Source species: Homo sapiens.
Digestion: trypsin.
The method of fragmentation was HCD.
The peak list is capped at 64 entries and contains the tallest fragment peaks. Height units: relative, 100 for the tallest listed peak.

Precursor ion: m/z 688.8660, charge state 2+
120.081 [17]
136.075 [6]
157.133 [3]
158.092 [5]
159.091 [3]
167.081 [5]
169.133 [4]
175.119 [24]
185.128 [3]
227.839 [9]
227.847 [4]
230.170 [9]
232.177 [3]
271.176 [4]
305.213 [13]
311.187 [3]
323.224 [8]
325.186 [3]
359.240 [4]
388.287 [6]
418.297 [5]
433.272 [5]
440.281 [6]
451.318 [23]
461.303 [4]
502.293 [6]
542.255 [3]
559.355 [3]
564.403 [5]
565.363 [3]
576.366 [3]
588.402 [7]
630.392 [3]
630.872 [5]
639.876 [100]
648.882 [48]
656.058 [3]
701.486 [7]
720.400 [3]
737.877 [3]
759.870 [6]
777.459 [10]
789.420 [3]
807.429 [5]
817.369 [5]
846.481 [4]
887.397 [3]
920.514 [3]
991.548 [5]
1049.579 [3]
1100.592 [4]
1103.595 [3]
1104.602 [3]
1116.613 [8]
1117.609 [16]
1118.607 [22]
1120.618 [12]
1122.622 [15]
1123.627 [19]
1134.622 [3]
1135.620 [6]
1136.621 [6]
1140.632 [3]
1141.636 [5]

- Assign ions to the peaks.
  Imm-F = 120.081, y1-NH3 = 158.092, y1 = 175.119, y2-NH3 = 271.176, tag ion = 305.213, y3 = 359.240, b1 = 433.272, b2-H3PO4 = 502.293, y5 = 559.355, y6 = 630.392, parent-H3PO4²⁺ = 639.876, b4-H3PO4 = 720.400, y7 = 777.459, b5-H3PO4 = 807.429, y8-H3PO4 = 846.481, b5-H2O = 887.397, b6-H3PO4 = 920.514, b7-H3PO4 = 991.548

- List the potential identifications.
    (tmtpro)-QS(ph)FASLALR [high]

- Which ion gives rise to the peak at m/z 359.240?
  For m/z 359.240, the assignment is y3: the last 3 residues (ALR), charge 1+.